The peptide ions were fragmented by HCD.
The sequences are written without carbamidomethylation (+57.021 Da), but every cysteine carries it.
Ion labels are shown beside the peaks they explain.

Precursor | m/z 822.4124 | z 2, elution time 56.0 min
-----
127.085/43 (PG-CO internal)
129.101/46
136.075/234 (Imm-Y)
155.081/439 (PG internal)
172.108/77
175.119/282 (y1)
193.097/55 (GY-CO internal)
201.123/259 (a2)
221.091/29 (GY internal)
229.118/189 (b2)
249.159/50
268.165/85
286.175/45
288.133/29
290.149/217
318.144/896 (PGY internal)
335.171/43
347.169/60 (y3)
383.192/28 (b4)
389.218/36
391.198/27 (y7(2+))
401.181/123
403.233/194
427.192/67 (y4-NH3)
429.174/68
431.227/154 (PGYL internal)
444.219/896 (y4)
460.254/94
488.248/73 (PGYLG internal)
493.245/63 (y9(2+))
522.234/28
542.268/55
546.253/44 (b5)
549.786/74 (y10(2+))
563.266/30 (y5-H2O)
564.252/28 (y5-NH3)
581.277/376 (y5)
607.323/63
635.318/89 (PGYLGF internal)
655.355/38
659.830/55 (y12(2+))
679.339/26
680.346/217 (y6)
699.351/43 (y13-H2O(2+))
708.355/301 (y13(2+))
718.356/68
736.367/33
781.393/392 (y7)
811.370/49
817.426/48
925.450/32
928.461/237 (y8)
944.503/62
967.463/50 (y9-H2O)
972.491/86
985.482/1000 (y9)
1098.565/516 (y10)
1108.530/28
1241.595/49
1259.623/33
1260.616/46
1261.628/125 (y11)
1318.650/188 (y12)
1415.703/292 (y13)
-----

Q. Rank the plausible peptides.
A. VEPGYLGFTVHPGDR
Estimated confidence: confident, 99%

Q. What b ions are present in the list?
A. b2, b4 and b5.